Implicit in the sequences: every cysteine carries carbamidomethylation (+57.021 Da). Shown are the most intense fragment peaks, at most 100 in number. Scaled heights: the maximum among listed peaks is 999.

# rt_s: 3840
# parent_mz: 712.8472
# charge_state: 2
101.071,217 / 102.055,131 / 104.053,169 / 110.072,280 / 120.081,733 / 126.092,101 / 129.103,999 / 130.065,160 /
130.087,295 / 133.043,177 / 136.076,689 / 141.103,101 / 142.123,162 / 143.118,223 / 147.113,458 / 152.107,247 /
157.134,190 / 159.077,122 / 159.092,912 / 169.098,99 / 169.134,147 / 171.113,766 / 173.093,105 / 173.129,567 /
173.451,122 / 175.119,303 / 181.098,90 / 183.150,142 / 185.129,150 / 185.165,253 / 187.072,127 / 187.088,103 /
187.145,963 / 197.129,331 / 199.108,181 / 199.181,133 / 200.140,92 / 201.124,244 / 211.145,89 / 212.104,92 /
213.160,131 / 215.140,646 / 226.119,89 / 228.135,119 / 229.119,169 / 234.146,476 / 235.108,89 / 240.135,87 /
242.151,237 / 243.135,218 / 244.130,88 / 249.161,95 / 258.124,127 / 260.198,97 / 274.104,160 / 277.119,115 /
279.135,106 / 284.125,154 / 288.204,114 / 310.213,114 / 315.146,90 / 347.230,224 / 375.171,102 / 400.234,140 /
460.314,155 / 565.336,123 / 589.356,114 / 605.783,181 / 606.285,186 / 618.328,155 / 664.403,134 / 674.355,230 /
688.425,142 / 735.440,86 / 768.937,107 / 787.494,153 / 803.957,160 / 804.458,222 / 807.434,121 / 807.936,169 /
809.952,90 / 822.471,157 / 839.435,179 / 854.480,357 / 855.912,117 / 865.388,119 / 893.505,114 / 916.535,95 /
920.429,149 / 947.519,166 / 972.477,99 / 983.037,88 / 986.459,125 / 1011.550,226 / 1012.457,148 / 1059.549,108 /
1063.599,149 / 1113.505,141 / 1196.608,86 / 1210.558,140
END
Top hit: TIPTFDMSQWAK (0.90)
Cleavages seen: 5 of 11
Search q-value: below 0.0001
Residues the ladder does not order: T1-I2, D6-A11
Interpreted peaks: Q immonium at 101.071; M immonium at 104.053; F immonium at 120.081; y1-H2O+ at 129.103; y1-NH3+ at 130.087; y1+ at 147.113; W immonium at 159.092; a2+ at 187.145; b2-H2O+ at 197.129; y2-H2O+ at 200.140; y2-NH3+ at 201.124; b2+ at 215.140; y10++ at 605.783; y10++ iso1 at 606.285; y7+ at 865.388; y8+ at 1012.457; y9+ at 1113.505; y10+ at 1210.558
Another precursor seems to contribute: IGAWTADKTKFEVVEILSK (3+, m/z 712.40): b2+ at 171.113; y2+ at 234.146; b3+ at 242.151; y3+ at 347.230; y4+ at 460.314; y5+ at 589.356; y6+ at 688.425; y7+ at 787.494; y8+ at 916.535; y9+ at 1063.599

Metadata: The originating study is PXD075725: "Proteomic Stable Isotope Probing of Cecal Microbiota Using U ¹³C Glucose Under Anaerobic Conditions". The enzyme used for digestion was trypsin. The spectra come from Orbitrap Fusion Lumos, and fragmentation was by HCD.